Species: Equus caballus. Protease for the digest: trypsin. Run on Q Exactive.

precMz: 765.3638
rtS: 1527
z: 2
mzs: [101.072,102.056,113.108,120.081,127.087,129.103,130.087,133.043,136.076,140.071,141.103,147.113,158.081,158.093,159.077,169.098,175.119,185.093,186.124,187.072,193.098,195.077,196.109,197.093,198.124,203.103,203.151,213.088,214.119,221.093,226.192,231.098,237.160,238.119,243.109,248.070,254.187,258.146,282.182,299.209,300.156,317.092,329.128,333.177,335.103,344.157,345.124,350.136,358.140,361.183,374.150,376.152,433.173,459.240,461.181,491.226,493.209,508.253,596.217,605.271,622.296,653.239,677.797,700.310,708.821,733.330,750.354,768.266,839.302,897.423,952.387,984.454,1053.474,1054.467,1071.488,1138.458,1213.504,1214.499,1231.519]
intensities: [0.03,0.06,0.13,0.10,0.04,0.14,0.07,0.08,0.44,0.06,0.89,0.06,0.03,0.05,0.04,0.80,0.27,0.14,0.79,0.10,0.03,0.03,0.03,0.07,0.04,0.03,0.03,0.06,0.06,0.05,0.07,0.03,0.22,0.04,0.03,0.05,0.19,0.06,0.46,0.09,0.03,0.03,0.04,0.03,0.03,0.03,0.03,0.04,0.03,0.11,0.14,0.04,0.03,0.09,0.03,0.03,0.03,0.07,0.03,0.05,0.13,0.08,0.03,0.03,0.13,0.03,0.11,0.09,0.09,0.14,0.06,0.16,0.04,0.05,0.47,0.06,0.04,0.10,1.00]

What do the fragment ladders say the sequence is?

For precursor m/z 765.3638 and charge 2+: neutral mass 1528.713 Da.

Take water plus a proton (19.018) as the start and read the y series from the C-terminus:
y1 175.119: +156.101 = R
y 361.183: +186.064 = possibly W, or A + D, or E + G (order not shown)
y 508.253: +147.070 = F
y 622.296: +114.043 = N
y 750.354: +128.058 = Q
y 897.423: +147.069 = F
y 984.454: +87.031 = S
y 1071.488: +87.034 = S
y 1231.519: +160.031 = C(+57.02)
How far from the last y ion to MH+? 298.20 = an unread stretch

b series, N-terminal residue first, counted from a proton (1.007):
b 299.209: +298.202 = an unread stretch
b 459.240: +160.031 = C(+57.02)

Sequence with mass gaps: <gap 298.202>C[Carbamidomethyl]SSFQNF<gap 186.064>R.

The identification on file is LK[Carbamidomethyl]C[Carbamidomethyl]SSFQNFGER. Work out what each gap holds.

298.202: LK[Carbamidomethyl], 298.200 by calculation
186.064: GE, 186.064 by calculation
Whole peptide: calculated 1528.709 Da, measured 1528.713.

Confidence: 85%
Fragment assignments: 175.119 -> y1; 361.183 -> y3; 508.253 -> y4; 622.296 -> y5; 750.354 -> y6; 897.423 -> y7; 984.454 -> y8; 1071.488 -> y9; 1231.519 -> y10; 708.821 -> y11 2+; 299.209 -> b2; 459.240 -> b3; 158.093 -> y1-NH3; 344.157 -> y3-NH3; 491.226 -> y4-NH3; 605.271 -> y5-NH3; 733.330 -> y6-NH3; 1053.474 -> y9-H2O; 1054.467 -> y9-NH3; 1213.504 -> y10-H2O; 1214.499 -> y10-NH3; 700.310 -> y11-NH3 2+; 282.182 -> b2-NH3; 317.092 -> C[Carbamidomethyl]SS-H2O internal; 335.103 -> C[Carbamidomethyl]SS internal; 101.072 -> imm Q; 102.056 -> imm E; 120.081 -> imm F; 133.043 -> imm C(cam)